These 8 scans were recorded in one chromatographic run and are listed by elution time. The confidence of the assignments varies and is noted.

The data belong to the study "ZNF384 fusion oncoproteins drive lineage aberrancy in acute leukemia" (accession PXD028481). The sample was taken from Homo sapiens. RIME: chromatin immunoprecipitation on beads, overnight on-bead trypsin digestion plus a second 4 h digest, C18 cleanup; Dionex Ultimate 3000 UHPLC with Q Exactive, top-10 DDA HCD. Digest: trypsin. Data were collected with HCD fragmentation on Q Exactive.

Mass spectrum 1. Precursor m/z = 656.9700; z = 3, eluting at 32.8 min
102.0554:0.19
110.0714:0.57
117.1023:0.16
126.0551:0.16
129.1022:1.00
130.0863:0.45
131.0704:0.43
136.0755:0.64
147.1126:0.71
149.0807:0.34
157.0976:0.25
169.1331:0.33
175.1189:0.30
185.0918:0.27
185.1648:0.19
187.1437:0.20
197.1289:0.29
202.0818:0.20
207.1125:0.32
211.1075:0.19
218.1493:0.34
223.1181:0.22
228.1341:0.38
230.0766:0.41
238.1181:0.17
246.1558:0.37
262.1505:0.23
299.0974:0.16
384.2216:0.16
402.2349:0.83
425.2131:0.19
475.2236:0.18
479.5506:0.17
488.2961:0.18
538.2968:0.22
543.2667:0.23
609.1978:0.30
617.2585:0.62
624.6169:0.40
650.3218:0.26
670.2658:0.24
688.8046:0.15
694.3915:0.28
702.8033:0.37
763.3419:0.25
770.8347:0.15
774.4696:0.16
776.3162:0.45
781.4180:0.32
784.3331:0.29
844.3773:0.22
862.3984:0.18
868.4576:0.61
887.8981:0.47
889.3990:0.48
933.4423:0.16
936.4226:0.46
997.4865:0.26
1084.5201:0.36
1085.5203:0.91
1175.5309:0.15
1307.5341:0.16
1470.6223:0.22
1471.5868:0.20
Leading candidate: PPSSGEDYGRDATAYPSAK 90%
Modifications: none
Protein match: Transcription factor E2-alpha (TCF3, P15923)
Peptide ends: one end was not made by the enzyme
Matched peaks:
102.0554:0.19 <immonium E>
110.0714:0.57 <?>
117.1023:0.16 <?>
126.0551:0.16 <?>
129.1022:1.00 <y1-H2O>
130.0863:0.45 <y1-NH3>
131.0704:0.43 <?>
136.0755:0.64 <immonium Y>
147.1126:0.71 <y1>
149.0807:0.34 <?>
157.0976:0.25 <?>
169.1331:0.33 <?>
175.1189:0.30 <?>
185.0918:0.27 <?>
185.1648:0.19 <?>
187.1437:0.20 <?>
197.1289:0.29 <?>
202.0818:0.20 <?>
207.1125:0.32 <?>
211.1075:0.19 <?>
218.1493:0.34 <y2>
223.1181:0.22 <?>
228.1341:0.38 <?>
230.0766:0.41 <?>
238.1181:0.17 <?>
246.1558:0.37 <?>
262.1505:0.23 <?>
299.0974:0.16 <?>
384.2216:0.16 <y4-H2O>
402.2349:0.83 <y4>
425.2131:0.19 <?>
475.2236:0.18 <?>
479.5506:0.17 <?>
488.2961:0.18 <?>
538.2968:0.22 <?>
543.2667:0.23 <?>
609.1978:0.30 <?>
617.2585:0.62 <?>
624.6169:0.40 <y18^3>
650.3218:0.26 <y12^2>
670.2658:0.24 <b7>
688.8046:0.15 <?>
694.3915:0.28 <?>
702.8033:0.37 <b14^2>
763.3419:0.25 <y14-H2O^2>
770.8347:0.15 <?>
774.4696:0.16 <?>
776.3162:0.45 <?>
781.4180:0.32 <?>
784.3331:0.29 <b15^2>
844.3773:0.22 <y16^2>
862.3984:0.18 <?>
868.4576:0.61 <?>
887.8981:0.47 <y17^2>
889.3990:0.48 <?>
933.4423:0.16 <?>
936.4226:0.46 <y18^2>
997.4865:0.26 <?>
1084.5201:0.36 <?>
1085.5203:0.91 <?>
1175.5309:0.15 <?>
1307.5341:0.16 <?>
1470.6223:0.22 <?>
1471.5868:0.20 <?>

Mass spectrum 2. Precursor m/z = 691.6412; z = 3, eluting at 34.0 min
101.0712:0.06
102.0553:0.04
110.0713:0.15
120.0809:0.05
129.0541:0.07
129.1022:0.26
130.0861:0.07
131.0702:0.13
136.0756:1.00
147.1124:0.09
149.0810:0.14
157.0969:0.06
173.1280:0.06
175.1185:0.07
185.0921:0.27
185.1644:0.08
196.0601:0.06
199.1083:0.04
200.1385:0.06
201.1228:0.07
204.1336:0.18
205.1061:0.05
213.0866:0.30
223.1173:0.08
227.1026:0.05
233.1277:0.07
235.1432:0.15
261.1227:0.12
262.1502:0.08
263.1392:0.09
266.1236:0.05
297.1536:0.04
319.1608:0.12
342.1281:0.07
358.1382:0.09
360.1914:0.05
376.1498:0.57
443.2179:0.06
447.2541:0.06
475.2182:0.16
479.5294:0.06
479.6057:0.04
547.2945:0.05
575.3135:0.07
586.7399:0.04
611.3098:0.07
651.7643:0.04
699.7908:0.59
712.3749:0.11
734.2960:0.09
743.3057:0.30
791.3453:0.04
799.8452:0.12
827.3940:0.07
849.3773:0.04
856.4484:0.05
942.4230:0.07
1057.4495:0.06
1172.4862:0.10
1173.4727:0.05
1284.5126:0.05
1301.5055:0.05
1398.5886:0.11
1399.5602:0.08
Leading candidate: DPYVLSPEDDDDHQKDGK 99%
Modifications: none
Protein match: Zinc finger protein 384 (ZNF384, Q8TF68)
Peptide ends: one end was not made by the enzyme
Matched peaks:
101.0712:0.06 <immonium Q>
102.0553:0.04 <immonium E>
110.0713:0.15 <immonium H>
120.0809:0.05 <?>
129.0541:0.07 <?>
129.1022:0.26 <y1-H2O>
130.0861:0.07 <y1-NH3>
131.0702:0.13 <?>
136.0756:1.00 <immonium Y>
147.1124:0.09 <y1>
149.0810:0.14 <?>
157.0969:0.06 <?>
173.1280:0.06 <internal LS-CO>
175.1185:0.07 <?>
185.0921:0.27 <a2>
185.1644:0.08 <?>
196.0601:0.06 <?>
199.1083:0.04 <internal PE-CO>
200.1385:0.06 <?>
201.1228:0.07 <internal LS>
204.1336:0.18 <y2>
205.1061:0.05 <?>
213.0866:0.30 <b2>
223.1173:0.08 <?>
227.1026:0.05 <internal PE>
233.1277:0.07 <internal PY-CO>
235.1432:0.15 <internal YV-CO>
261.1227:0.12 <internal PY>
262.1502:0.08 <?>
263.1392:0.09 <internal YV>
266.1236:0.05 <internal HQ>
297.1536:0.04 <?>
319.1608:0.12 <y3>
342.1281:0.07 <internal PED>
358.1382:0.09 <b3-H2O>
360.1914:0.05 <internal PYV>
376.1498:0.57 <b3>
443.2179:0.06 <?>
447.2541:0.06 <y4>
475.2182:0.16 <b4>
479.5294:0.06 <?>
479.6057:0.04 <?>
547.2945:0.05 <?>
575.3135:0.07 <y5>
586.7399:0.04 <y10^2>
611.3098:0.07 <?>
651.7643:0.04 <?>
699.7908:0.59 <y12^2>
712.3749:0.11 <y6>
734.2960:0.09 <y13-H2O^2>
743.3057:0.30 <y13^2>
791.3453:0.04 <?>
799.8452:0.12 <y14^2>
827.3940:0.07 <y7>
849.3773:0.04 <y15^2>
856.4484:0.05 <?>
942.4230:0.07 <y8>
1057.4495:0.06 <y9>
1172.4862:0.10 <y10>
1173.4727:0.05 <?>
1284.5126:0.05 <?>
1301.5055:0.05 <y11>
1398.5886:0.11 <y12>
1399.5602:0.08 <?>

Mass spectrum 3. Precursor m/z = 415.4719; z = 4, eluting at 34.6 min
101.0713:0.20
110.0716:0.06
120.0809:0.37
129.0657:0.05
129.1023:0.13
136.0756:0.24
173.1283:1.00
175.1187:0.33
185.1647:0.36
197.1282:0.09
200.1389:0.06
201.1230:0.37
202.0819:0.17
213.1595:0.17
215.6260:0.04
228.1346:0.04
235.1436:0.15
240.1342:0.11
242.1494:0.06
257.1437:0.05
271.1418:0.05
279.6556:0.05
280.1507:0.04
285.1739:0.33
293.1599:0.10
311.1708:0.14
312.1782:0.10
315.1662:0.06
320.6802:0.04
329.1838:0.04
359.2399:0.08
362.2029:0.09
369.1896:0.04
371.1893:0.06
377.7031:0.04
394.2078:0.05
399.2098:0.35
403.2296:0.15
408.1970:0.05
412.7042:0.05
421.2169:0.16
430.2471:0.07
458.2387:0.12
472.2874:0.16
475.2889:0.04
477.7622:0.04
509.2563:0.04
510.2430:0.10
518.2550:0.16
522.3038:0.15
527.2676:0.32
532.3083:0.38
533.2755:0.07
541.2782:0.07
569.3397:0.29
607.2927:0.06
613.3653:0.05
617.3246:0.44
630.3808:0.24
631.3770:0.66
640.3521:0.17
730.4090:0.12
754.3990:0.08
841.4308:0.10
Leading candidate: EKAFTQLSNLQSHR 99%
Modifications: none
Protein match: Zinc finger protein 384 (ZNF384, Q8TF68)
Peptide ends: one end was not made by the enzyme
Matched peaks:
101.0713:0.20 <immonium Q>
110.0716:0.06 <immonium H>
120.0809:0.37 <immonium F>
129.0657:0.05 <?>
129.1023:0.13 <?>
136.0756:0.24 <?>
173.1283:1.00 <?>
175.1187:0.33 <y1>
185.1647:0.36 <?>
197.1282:0.09 <?>
200.1389:0.06 <?>
201.1230:0.37 <?>
202.0819:0.17 <?>
213.1595:0.17 <?>
215.6260:0.04 <?>
228.1346:0.04 <?>
235.1436:0.15 <?>
240.1342:0.11 <b2-H2O>
242.1494:0.06 <?>
257.1437:0.05 <?>
271.1418:0.05 <?>
279.6556:0.05 <?>
280.1507:0.04 <b5-H2O^2>
285.1739:0.33 <?>
293.1599:0.10 <?>
311.1708:0.14 <b3-H2O>
312.1782:0.10 <y2>
315.1662:0.06 <internal LSN>
320.6802:0.04 <y5^2>
329.1838:0.04 <b3>
359.2399:0.08 <?>
362.2029:0.09 <?>
369.1896:0.04 <y6-NH3^2>
371.1893:0.06 <?>
377.7031:0.04 <y6^2>
394.2078:0.05 <?>
399.2098:0.35 <y3>
403.2296:0.15 <?>
408.1970:0.05 <?>
412.7042:0.05 <y7-NH3^2>
421.2169:0.16 <y7^2>
430.2471:0.07 <?>
458.2387:0.12 <b4-H2O>
472.2874:0.16 <?>
475.2889:0.04 <?>
477.7622:0.04 <y8^2>
509.2563:0.04 <y4-H2O>
510.2430:0.10 <y4-NH3>
518.2550:0.16 <?>
522.3038:0.15 <?>
527.2676:0.32 <y4>
532.3083:0.38 <?>
533.2755:0.07 <y9-NH3^2>
541.2782:0.07 <?>
569.3397:0.29 <?>
607.2927:0.06 <?>
613.3653:0.05 <?>
617.3246:0.44 <?>
630.3808:0.24 <?>
631.3770:0.66 <?>
640.3521:0.17 <y5>
730.4090:0.12 <?>
754.3990:0.08 <y6>
841.4308:0.10 <y7>

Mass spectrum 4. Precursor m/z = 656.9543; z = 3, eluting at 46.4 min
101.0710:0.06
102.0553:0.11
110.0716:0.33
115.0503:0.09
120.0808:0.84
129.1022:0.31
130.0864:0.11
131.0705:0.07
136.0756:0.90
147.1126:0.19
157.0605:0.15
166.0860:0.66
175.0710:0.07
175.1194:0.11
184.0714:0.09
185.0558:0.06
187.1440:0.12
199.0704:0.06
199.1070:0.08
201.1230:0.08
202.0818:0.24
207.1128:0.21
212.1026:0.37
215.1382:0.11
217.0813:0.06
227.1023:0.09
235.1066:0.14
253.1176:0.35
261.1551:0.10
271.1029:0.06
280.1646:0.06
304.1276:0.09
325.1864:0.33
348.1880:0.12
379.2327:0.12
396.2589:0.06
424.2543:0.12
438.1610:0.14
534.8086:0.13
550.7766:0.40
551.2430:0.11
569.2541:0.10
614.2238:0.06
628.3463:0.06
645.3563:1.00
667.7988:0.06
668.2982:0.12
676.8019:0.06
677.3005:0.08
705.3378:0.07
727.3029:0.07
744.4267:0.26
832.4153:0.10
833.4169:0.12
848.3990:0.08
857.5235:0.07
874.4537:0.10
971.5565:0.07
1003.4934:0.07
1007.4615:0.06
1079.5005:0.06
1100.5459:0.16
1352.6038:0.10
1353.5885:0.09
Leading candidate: SNSGPYR(me2)GGYGGGGGYGGSSF 30% / none of these 70%
Matched peaks:
101.0710:0.06 <?>
102.0553:0.11 <?>
110.0716:0.33 <?>
115.0503:0.09 <?>
120.0808:0.84 <immonium F>
129.1022:0.31 <?>
130.0864:0.11 <?>
131.0705:0.07 <?>
136.0756:0.90 <immonium Y>
147.1126:0.19 <?>
157.0605:0.15 <?>
166.0860:0.66 <y1>
175.0710:0.07 <?>
175.1194:0.11 <?>
184.0714:0.09 <b2-H2O>
185.0558:0.06 <b2-NH3>
187.1440:0.12 <?>
199.0704:0.06 <?>
199.1070:0.08 <?>
201.1230:0.08 <?>
202.0818:0.24 <b2>
207.1128:0.21 <?>
212.1026:0.37 <?>
215.1382:0.11 <?>
217.0813:0.06 <?>
227.1023:0.09 <?>
235.1066:0.14 <y2-H2O>
253.1176:0.35 <y2>
261.1551:0.10 <?>
271.1029:0.06 <b3-H2O>
280.1646:0.06 <?>
304.1276:0.09 <?>
325.1864:0.33 <?>
348.1880:0.12 <?>
379.2327:0.12 <?>
396.2589:0.06 <?>
424.2543:0.12 <?>
438.1610:0.14 <?>
534.8086:0.13 <?>
550.7766:0.40 <?>
551.2430:0.11 <?>
569.2541:0.10 <?>
614.2238:0.06 <?>
628.3463:0.06 <?>
645.3563:1.00 <?>
667.7988:0.06 <b15-H2O^2>
668.2982:0.12 <?>
676.8019:0.06 <b15^2>
677.3005:0.08 <b15^2 13C>
705.3378:0.07 <?>
727.3029:0.07 <?>
744.4267:0.26 <?>
832.4153:0.10 <?>
833.4169:0.12 <?>
848.3990:0.08 <?>
857.5235:0.07 <?>
874.4537:0.10 <?>
971.5565:0.07 <?>
1003.4934:0.07 <?>
1007.4615:0.06 <?>
1079.5005:0.06 <?>
1100.5459:0.16 <?>
1352.6038:0.10 <b15>
1353.5885:0.09 <?>

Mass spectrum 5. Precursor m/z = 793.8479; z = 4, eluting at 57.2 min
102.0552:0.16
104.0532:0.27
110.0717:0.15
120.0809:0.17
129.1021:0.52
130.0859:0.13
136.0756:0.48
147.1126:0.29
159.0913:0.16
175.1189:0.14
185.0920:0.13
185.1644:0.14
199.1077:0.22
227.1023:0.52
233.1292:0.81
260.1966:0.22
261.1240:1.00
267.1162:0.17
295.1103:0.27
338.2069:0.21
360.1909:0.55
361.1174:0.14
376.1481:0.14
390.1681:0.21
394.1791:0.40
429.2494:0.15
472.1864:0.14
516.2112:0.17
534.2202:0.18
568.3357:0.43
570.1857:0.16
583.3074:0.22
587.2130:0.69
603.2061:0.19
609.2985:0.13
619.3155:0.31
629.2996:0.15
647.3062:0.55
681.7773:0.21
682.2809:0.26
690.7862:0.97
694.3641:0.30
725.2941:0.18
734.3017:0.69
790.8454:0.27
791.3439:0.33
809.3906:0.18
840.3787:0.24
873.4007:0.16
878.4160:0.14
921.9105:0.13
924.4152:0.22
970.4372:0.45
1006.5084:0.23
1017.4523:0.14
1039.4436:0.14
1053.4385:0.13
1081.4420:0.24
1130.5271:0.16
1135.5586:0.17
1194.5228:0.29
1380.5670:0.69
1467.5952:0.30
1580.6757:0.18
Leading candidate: M(ox)LESGLPEMNDPYVLSPEDDDDHQKD(-h2o)GK 80% / none of these 20%
Matched peaks:
102.0552:0.16 <immonium E>
104.0532:0.27 <immonium M>
110.0717:0.15 <immonium H>
120.0809:0.17 <?>
129.1021:0.52 <y1-H2O>
130.0859:0.13 <y1-NH3>
136.0756:0.48 <immonium Y>
147.1126:0.29 <y1>
159.0913:0.16 <?>
175.1189:0.14 <?>
185.0920:0.13 <internal SP>
185.1644:0.14 <?>
199.1077:0.22 <internal PE-CO>
227.1023:0.52 <internal PE>
233.1292:0.81 <a2>
260.1966:0.22 <?>
261.1240:1.00 <b2>
267.1162:0.17 <?>
295.1103:0.27 <?>
338.2069:0.21 <?>
360.1909:0.55 <internal PYV>
361.1174:0.14 <internal MND>
376.1481:0.14 <internal DPY>
390.1681:0.21 <b3>
394.1791:0.40 <?>
429.2494:0.15 <y4>
472.1864:0.14 <internal PEMN>
516.2112:0.17 <b5-H2O>
534.2202:0.18 <b5>
568.3357:0.43 <?>
570.1857:0.16 <?>
583.3074:0.22 <b6-CH4SO>
587.2130:0.69 <internal PEMND>
603.2061:0.19 <?>
609.2985:0.13 <?>
619.3155:0.31 <a6>
629.2996:0.15 <b6-H2O>
647.3062:0.55 <b6>
681.7773:0.21 <y12-H2O^2>
682.2809:0.26 <y12-H2O^2 13C>
690.7862:0.97 <y12^2>
694.3641:0.30 <y6>
725.2941:0.18 <y13-H2O^2>
734.3017:0.69 <y13^2>
790.8454:0.27 <y14^2>
791.3439:0.33 <y14^2 13C>
809.3906:0.18 <y7>
840.3787:0.24 <y15^2>
873.4007:0.16 <b8>
878.4160:0.14 <?>
921.9105:0.13 <y16^2>
924.4152:0.22 <y8>
970.4372:0.45 <y17^2>
1006.5084:0.23 <?>
1017.4523:0.14 <?>
1039.4436:0.14 <y9>
1053.4385:0.13 <?>
1081.4420:0.24 <?>
1130.5271:0.16 <?>
1135.5586:0.17 <?>
1194.5228:0.29 <?>
1380.5670:0.69 <y12>
1467.5952:0.30 <y13>
1580.6757:0.18 <y14>

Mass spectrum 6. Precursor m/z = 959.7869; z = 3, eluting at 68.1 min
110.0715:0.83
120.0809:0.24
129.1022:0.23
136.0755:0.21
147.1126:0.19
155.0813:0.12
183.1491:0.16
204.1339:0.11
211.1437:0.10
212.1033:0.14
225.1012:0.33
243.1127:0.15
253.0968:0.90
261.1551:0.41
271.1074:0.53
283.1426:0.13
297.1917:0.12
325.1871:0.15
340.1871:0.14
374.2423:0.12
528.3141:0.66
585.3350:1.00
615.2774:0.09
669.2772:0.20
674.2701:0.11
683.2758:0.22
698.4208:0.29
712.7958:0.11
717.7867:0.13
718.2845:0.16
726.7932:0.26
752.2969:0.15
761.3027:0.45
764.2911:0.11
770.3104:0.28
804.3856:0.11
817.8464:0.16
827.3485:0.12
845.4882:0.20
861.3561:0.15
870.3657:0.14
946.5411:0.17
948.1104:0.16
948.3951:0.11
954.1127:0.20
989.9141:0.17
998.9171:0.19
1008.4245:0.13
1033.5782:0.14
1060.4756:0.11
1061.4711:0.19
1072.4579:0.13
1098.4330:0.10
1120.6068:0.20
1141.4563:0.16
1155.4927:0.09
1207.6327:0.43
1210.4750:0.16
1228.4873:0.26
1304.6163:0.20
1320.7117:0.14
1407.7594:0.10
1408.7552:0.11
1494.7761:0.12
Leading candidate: TFSEGTHFTESHSSLSSSTFLGPGLGGK and a sodium ion in place of a proton (+21.982 Da), position not fixed by the fragments 90%
Protein match: Transcription factor E2-alpha (TCF3, P15923)
Matched peaks:
110.0715:0.83 <immonium H>
120.0809:0.24 <immonium F>
129.1022:0.23 <y1-H2O>
136.0755:0.21 <?>
147.1126:0.19 <y1>
155.0813:0.12 <internal GP>
183.1491:0.16 <?>
204.1339:0.11 <y2>
211.1437:0.10 <?>
212.1033:0.14 <internal GPG>
225.1012:0.33 <?>
243.1127:0.15 <?>
253.0968:0.90 <?>
261.1551:0.41 <y3>
271.1074:0.53 <?>
283.1426:0.13 <?>
297.1917:0.12 <?>
325.1871:0.15 <internal LGPG>
340.1871:0.14 <?>
374.2423:0.12 <y4>
528.3141:0.66 <y6>
585.3350:1.00 <y7>
615.2774:0.09 <?>
669.2772:0.20 <?>
674.2701:0.11 <?>
683.2758:0.22 <b12-H2O^2>
698.4208:0.29 <y8>
712.7958:0.11 <?>
717.7867:0.13 <?>
718.2845:0.16 <?>
726.7932:0.26 <b13-H2O^2>
752.2969:0.15 <?>
761.3027:0.45 <?>
764.2911:0.11 <b7-H2O>
770.3104:0.28 <b14-H2O^2>
804.3856:0.11 <?>
817.8464:0.16 <?>
827.3485:0.12 <?>
845.4882:0.20 <y9>
861.3561:0.15 <?>
870.3657:0.14 <b16-H2O^2>
946.5411:0.17 <y10>
948.1104:0.16 <?>
948.3951:0.11 <?>
954.1127:0.20 <prec-NH3^3>
989.9141:0.17 <?>
998.9171:0.19 <?>
1008.4245:0.13 <?>
1033.5782:0.14 <y11>
1060.4756:0.11 <?>
1061.4711:0.19 <?>
1072.4579:0.13 <?>
1098.4330:0.10 <?>
1120.6068:0.20 <y12>
1141.4563:0.16 <b10-H2O>
1155.4927:0.09 <?>
1207.6327:0.43 <y13>
1210.4750:0.16 <?>
1228.4873:0.26 <b11-H2O>
1304.6163:0.20 <?>
1320.7117:0.14 <y14>
1407.7594:0.10 <y15>
1408.7552:0.11 <y15 13C>
1494.7761:0.12 <y16>

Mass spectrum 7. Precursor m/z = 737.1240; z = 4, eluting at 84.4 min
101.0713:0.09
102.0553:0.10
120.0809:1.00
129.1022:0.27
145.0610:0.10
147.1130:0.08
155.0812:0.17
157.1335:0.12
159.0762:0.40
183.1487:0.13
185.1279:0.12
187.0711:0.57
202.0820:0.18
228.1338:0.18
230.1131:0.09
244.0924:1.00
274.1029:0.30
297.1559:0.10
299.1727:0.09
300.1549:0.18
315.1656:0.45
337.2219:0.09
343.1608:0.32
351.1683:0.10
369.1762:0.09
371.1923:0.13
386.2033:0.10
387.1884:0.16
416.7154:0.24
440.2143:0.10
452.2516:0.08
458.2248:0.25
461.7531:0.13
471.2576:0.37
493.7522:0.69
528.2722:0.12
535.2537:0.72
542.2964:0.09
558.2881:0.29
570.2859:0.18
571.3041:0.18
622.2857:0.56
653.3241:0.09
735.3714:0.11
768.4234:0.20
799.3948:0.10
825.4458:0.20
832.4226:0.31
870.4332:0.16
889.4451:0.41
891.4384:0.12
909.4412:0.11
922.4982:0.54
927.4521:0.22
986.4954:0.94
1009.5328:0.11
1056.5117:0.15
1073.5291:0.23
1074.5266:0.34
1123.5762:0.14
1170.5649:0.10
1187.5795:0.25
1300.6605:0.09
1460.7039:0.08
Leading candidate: DAGVGGLTQAGFLSGELALNSPGPLSPSGM(ox)K as its M+1 isotope 98%
Modifications: oxidation on M30
Protein match: Transcription factor E2-alpha (TCF3, P15923)
Matched peaks:
101.0713:0.09 <immonium Q>
102.0553:0.10 <immonium E>
120.0809:1.00 <immonium F>
129.1022:0.27 <y1-H2O>
145.0610:0.10 <internal SG>
147.1130:0.08 <y1>
155.0812:0.17 <internal PG>
157.1335:0.12 <internal LA-CO>
159.0762:0.40 <a2>
183.1487:0.13 <?>
185.1279:0.12 <internal LA>
187.0711:0.57 <b2>
202.0820:0.18 <internal NS>
228.1338:0.18 <internal LN>
230.1131:0.09 <internal TQ>
244.0924:1.00 <b3>
274.1029:0.30 <internal SGE>
297.1559:0.10 <?>
299.1727:0.09 <internal ALN>
300.1549:0.18 <internal GEL>
315.1656:0.45 <a4>
337.2219:0.09 <?>
343.1608:0.32 <b4>
351.1683:0.10 <y3>
369.1762:0.09 <?>
371.1923:0.13 <internal GELA>
386.2033:0.10 <internal ALNS>
387.1884:0.16 <internal LSGE>
416.7154:0.24 <y8^2>
440.2143:0.10 <?>
452.2516:0.08 <internal PGPLS>
458.2248:0.25 <?>
461.7531:0.13 <y10-CH4SO^2>
471.2576:0.37 <y5-CH4SO>
493.7522:0.69 <y10^2>
528.2722:0.12 <?>
535.2537:0.72 <y5>
542.2964:0.09 <a7>
558.2881:0.29 <y6-CH4SO>
570.2859:0.18 <b7>
571.3041:0.18 <?>
622.2857:0.56 <y6>
653.3241:0.09 <b8-H2O>
735.3714:0.11 <y7>
768.4234:0.20 <y8-CH4SO>
799.3948:0.10 <b9>
825.4458:0.20 <y9-CH4SO>
832.4226:0.31 <y8>
870.4332:0.16 <b10>
889.4451:0.41 <y9>
891.4384:0.12 <?>
909.4412:0.11 <b11-H2O>
922.4982:0.54 <y10-CH4SO>
927.4521:0.22 <b11>
986.4954:0.94 <y10>
1009.5328:0.11 <y11-CH4SO>
1056.5117:0.15 <b12-H2O>
1073.5291:0.23 <y11>
1074.5266:0.34 <b12>
1123.5762:0.14 <y12-CH4SO>
1170.5649:0.10 <?>
1187.5795:0.25 <y12>
1300.6605:0.09 <y13>
1460.7039:0.08 <b16>

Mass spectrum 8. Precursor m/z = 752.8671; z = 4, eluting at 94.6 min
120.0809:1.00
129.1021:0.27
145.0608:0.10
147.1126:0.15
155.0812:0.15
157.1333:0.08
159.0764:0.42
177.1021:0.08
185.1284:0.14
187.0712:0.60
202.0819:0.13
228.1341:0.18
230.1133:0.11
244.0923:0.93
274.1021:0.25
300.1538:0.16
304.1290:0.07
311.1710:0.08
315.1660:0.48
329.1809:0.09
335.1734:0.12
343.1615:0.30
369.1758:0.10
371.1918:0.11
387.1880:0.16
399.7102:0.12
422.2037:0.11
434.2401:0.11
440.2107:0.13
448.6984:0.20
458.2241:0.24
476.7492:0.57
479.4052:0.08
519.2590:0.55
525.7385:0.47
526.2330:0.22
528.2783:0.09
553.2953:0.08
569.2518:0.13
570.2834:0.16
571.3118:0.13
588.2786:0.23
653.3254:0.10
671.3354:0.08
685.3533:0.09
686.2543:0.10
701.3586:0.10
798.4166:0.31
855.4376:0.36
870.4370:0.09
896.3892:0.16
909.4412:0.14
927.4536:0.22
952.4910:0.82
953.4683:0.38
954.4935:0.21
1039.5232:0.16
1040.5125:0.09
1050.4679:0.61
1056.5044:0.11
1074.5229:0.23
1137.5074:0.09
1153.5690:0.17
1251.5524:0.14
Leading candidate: DAGVGGLTQAGFLSGELALNSPGPLS(ph)PSGMK 99%
Modifications: phosphorylation on S26
Protein match: Transcription factor E2-alpha (TCF3, P15923)
Matched peaks:
120.0809:1.00 <immonium F>
129.1021:0.27 <y1-H2O>
145.0608:0.10 <internal SG>
147.1126:0.15 <y1>
155.0812:0.15 <internal PG>
157.1333:0.08 <internal LA-CO>
159.0764:0.42 <a2>
177.1021:0.08 <?>
185.1284:0.14 <internal LA>
187.0712:0.60 <b2>
202.0819:0.13 <internal NS>
228.1341:0.18 <internal LN>
230.1133:0.11 <internal TQ>
244.0923:0.93 <b3>
274.1021:0.25 <internal SGE>
300.1538:0.16 <internal GEL>
304.1290:0.07 <?>
311.1710:0.08 <?>
315.1660:0.48 <a4>
329.1809:0.09 <internal GGLT>
335.1734:0.12 <y3>
343.1615:0.30 <b4>
369.1758:0.10 <?>
371.1918:0.11 <internal GELA>
387.1880:0.16 <internal LSGE>
399.7102:0.12 <y8-H3PO4^2>
422.2037:0.11 <y4>
434.2401:0.11 <?>
440.2107:0.13 <?>
448.6984:0.20 <y8^2>
458.2241:0.24 <?>
476.7492:0.57 <y10-H3PO4^2>
479.4052:0.08 <?>
519.2590:0.55 <y5>
525.7385:0.47 <y10^2>
526.2330:0.22 <?>
528.2783:0.09 <?>
553.2953:0.08 <?>
569.2518:0.13 <y11^2>
570.2834:0.16 <b7>
571.3118:0.13 <?>
588.2786:0.23 <y6-H3PO4>
653.3254:0.10 <b8-H2O>
671.3354:0.08 <b8>
685.3533:0.09 <?>
686.2543:0.10 <y6>
701.3586:0.10 <y7-H3PO4>
798.4166:0.31 <y8-H3PO4>
855.4376:0.36 <y9-H3PO4>
870.4370:0.09 <b10>
896.3892:0.16 <y8>
909.4412:0.14 <b11-H2O>
927.4536:0.22 <b11>
952.4910:0.82 <y10-H3PO4>
953.4683:0.38 <?>
954.4935:0.21 <?>
1039.5232:0.16 <y11-H3PO4>
1040.5125:0.09 <?>
1050.4679:0.61 <y10>
1056.5044:0.11 <b12-H2O>
1074.5229:0.23 <b12>
1137.5074:0.09 <y11>
1153.5690:0.17 <y12-H3PO4>
1251.5524:0.14 <y12>